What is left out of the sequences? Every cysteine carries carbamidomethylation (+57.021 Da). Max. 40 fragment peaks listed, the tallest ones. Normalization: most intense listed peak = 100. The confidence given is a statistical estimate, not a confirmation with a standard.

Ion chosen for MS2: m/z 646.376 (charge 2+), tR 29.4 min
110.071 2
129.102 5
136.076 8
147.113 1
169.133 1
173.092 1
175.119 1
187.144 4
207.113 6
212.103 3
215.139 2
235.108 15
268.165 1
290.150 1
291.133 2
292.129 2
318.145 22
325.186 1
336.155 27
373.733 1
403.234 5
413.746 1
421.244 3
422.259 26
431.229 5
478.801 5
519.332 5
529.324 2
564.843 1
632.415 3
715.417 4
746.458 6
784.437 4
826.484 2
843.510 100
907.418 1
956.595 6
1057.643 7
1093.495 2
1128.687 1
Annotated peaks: 129.102 [y(1)-H2O]; 136.076 [immonium Y]; 147.113 [y(1)]; 173.092 [int(AT)]; 187.144 [int(TL-CO)]; 207.113 [a(2)]; 212.103 [int(PN)]; 215.139 [int(TL)]; 235.108 [b(2)]; 318.145 [b(3)-H2O]; 325.186 [int(LPN)]; 336.155 [b(3)]; 373.733 [y(6)^2]; 413.746 [y(7)-NH3^2]; 422.259 [y(7)^2]; 431.229 [b(4)-H2O]; 478.801 [y(8)^2]; 519.332 [y(4)]; 529.324 [y(9)^2]; 564.843 [y(10)^2]; 632.415 [y(5)]; 746.458 [y(6)]; 826.484 [y(7)-NH3]; 843.510 [y(7)]; 956.595 [y(8)]; 1057.643 [y(9)]; 1128.687 [y(10)]
Sequences that fit:
1. YATLPNIMK[Trimethyl]AK (0.85)
Modified residues: trimethylation on K9
Molecular formula: C60H102N14O15S
Monoisotopic mass: 1290.7370 Da
Intensity explained: 90%
Cleavages seen: 8 of 10
Protein match: Electron transfer flavoprotein subunit beta (ETFB, P38117)
Organism: Homo sapiens

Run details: The sample material stems from Homo sapiens. Sample conditions: material: right atrium biopsy; clinical group: mitral valve regurgitation; fraction: 6. Cleavage enzyme: trypsin. For these measurements the instrument was Q Exactive and fragmentation was done by HCD.